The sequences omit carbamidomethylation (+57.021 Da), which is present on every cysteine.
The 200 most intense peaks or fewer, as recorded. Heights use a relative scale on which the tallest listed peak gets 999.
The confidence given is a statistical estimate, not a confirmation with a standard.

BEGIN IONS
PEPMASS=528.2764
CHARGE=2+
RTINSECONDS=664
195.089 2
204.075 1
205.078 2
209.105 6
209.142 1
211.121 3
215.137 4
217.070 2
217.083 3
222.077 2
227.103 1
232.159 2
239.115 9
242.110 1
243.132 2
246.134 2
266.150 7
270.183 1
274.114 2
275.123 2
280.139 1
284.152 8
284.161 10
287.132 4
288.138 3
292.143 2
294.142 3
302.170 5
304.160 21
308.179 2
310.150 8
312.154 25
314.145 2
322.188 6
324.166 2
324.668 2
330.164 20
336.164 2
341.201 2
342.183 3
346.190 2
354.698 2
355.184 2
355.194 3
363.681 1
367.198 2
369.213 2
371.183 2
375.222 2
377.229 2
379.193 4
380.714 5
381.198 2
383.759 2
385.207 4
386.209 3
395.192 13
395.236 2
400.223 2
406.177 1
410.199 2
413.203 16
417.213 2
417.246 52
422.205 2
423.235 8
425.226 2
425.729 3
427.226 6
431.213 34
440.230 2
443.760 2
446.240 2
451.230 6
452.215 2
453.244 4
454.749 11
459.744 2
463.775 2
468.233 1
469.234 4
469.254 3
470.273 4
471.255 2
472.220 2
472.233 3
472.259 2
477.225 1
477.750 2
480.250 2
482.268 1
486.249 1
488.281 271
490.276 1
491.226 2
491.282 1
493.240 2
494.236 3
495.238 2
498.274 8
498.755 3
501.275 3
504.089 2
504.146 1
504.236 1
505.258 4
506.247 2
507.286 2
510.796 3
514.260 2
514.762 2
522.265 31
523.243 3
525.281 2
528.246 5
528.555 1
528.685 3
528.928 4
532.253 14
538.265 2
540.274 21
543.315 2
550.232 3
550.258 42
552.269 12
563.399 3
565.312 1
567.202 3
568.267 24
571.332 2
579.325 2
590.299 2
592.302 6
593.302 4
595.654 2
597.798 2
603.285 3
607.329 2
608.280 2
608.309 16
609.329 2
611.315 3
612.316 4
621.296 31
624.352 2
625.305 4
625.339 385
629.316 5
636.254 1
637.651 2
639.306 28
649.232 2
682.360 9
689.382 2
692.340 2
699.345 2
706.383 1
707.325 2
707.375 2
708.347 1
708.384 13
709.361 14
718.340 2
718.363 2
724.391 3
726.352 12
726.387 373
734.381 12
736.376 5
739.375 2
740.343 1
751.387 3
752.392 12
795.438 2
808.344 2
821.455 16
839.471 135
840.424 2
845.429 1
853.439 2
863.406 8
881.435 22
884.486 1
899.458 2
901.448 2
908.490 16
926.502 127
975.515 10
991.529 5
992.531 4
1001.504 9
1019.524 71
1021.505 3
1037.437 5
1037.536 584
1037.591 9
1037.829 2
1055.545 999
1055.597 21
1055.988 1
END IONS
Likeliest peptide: ESLTHAIER, 99%
Mods: none
Molecular formula: C44H74N14O16
Calculated mass: 1054.5407 Da
Precursor error: -2.3 ppm
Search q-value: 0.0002
Protein's organism: Akkermansia muciniphila
Measured neutral mass: 1054.538 Da
Termini: one end was not made by the enzyme
Order taken from the database: none
Fragment ions: int(LT) (215.137) | b(2)+ (217.083) | int(TH) (239.115) | int(IE) (243.132) | y(2)-NH3+ (287.132) | a(3)+ (302.170) | y(2)+ (304.160) | int(THA) (310.150) | b(3)-H2O+ (312.154) | int(HAI) (322.188) | b(3)+ (330.164) | y(6)-NH3++ (355.184) | b(4)-H2O+ (413.203) | y(3)+ (417.246) | int(LTHA) (423.235) | b(4)+ (431.213) | int(HAIE) (451.230) | y(8)-H2O++ (454.749) | y(4)-H2O+ (470.273) | y(4)-NH3+ (471.255) | y(4)+ (488.281) | a(5)+ (540.274) | b(5)-H2O+ (550.258) | b(5)+ (568.267) | y(5)-H2O+ (607.329) | y(5)-NH3+ (608.309) | a(6)+ (611.315) | b(6)-H2O+ (621.296) | y(5)+ (625.339) | b(6)+ (639.306) | y(6)-NH3+ (709.361) | y(6)+ (726.387) | b(7)-H2O+ (734.381) | b(7)+ (752.392) | y(7)-H2O+ (821.455) | y(7)+ (839.471) | a(8)+ (853.439) | b(8)+ (881.435) | y(8)-H2O+ (908.490) | y(8)+ (926.502) | p+ (1055.545)

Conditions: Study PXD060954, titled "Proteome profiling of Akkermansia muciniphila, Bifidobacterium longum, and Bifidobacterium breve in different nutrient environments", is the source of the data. The sample material stems from Akkermansia muciniphila ATCC BAA-835. Experimental condition: strain: ATCC BAA-835; treatment: monoculture; medium: BHI base medium; material: cell pellet; time: 24 h. Digestion enzyme: trypsin. Instrument used: timsTOF Pro.